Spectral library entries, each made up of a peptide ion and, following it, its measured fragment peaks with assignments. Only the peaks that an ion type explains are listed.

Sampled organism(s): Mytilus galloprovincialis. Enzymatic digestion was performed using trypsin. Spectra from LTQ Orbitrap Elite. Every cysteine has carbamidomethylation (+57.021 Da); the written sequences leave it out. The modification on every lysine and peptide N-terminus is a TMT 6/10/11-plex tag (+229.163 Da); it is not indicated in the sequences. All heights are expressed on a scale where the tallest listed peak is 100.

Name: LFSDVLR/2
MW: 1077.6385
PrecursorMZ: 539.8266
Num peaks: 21
112.087 3 immonium R-NH3
120.080 7 immonium F
158.092 9 y1-NH3
175.119 45 y1
230.170 30 intact tag
271.176 9 y2-NH3
288.204 2 y2
302.134 4 internal SDV
315.260 10 a1
332.124 3 internal FSD-H2O
343.254 12 b1
350.135 6 internal FSD
387.271 29 y3
490.324 10 b2
502.295 2 y4
577.353 5 b3
589.328 6 y5
692.381 100 b4
736.398 15 y6
763.455 8 a5
791.450 22 b5
Estimated probability: 99%

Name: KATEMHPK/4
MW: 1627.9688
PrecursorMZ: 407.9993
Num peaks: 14
102.055 2 immonium E
104.053 8 immonium M
110.071 100 immonium H
230.170 37 intact tag
241.113 3 internal MH-CO
269.108 3 internal MH
376.276 65 y1
473.329 90 y2
587.430 4 b1
759.512 2 b3
860.558 6 a4
888.557 20 b4
991.602 8 a5
1019.594 8 b5
Estimated probability: 99%

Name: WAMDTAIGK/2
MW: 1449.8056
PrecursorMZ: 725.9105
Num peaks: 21
230.170 100 intact tag
376.277 15 y1
388.255 17 a1
416.250 27 b1
433.298 30 y2
459.292 5 a2
487.287 19 b2
546.381 16 y3
617.419 15 y4
618.326 9 b3
718.467 27 y5
733.354 42 b4
806.408 6 a5
833.490 10 y6
834.402 25 b5
877.439 7 a6
905.441 35 b6
964.531 18 y7
1018.522 14 b7
1035.569 30 y8
1075.547 4 b8
Estimated probability: 99%